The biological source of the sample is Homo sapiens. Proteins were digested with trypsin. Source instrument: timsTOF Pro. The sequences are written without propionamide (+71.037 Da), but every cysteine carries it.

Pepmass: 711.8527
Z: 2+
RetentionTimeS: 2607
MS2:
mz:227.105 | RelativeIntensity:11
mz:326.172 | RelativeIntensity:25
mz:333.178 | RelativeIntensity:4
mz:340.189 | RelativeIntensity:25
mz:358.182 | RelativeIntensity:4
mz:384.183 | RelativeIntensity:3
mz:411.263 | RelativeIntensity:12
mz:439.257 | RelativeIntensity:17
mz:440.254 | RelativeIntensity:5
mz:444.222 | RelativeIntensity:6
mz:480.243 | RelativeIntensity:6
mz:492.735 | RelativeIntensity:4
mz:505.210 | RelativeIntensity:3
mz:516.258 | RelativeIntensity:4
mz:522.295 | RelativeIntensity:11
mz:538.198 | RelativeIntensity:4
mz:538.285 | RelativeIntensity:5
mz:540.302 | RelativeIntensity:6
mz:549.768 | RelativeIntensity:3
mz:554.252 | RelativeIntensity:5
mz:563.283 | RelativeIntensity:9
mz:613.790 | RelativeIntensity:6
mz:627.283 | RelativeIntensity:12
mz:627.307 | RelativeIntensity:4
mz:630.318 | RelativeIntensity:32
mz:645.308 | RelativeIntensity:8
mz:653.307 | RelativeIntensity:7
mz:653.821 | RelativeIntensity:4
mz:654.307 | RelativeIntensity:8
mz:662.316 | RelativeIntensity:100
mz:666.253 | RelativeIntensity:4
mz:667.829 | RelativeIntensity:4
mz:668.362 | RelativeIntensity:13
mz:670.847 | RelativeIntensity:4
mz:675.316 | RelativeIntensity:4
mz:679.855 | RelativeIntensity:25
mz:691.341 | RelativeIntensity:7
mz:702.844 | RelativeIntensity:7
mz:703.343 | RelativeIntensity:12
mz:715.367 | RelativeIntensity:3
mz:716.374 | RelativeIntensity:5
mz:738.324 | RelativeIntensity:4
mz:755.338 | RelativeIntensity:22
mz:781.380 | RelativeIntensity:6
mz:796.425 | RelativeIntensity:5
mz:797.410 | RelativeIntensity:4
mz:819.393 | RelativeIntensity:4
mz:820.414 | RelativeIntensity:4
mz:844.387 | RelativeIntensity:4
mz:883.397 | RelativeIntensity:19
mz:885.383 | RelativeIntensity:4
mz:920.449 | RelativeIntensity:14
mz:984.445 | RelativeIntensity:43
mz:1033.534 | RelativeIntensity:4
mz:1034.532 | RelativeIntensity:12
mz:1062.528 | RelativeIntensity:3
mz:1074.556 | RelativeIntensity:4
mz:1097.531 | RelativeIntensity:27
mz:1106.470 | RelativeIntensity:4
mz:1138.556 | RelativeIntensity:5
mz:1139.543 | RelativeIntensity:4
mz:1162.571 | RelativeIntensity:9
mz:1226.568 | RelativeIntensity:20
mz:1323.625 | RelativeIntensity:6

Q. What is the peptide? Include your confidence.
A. VPELTQQM[+15.9949]FDAK
Probability: 99%

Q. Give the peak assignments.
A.
227.105,int(PE)
326.172,b3
333.178,y3
340.189,int(PEL)
411.263,a4
439.257,b4
480.243,y4
505.210,int(TQQM[+15.9949])
522.295,b5-H2O
538.198,int(QM[+15.9949]FD)
540.302,b5
563.283,y5-CH4SO
613.790,y10(2+)
627.283,y5
630.318,y11-CH4SO(2+)
653.307,y11-H2O(2+)
662.316,y11(2+)
668.362,b6
679.855,precursor-CH4SO(2+)
691.341,y6-CH4SO
702.844,precursor-H2O(2+)
703.343,precursor-NH3(2+)
755.338,y6
796.425,b7
883.397,y7
920.449,y8-CH4SO
984.445,y8
1033.534,y9-CH4SO
1097.531,y9
1162.571,y10-CH4SO
1226.568,y10
1323.625,y11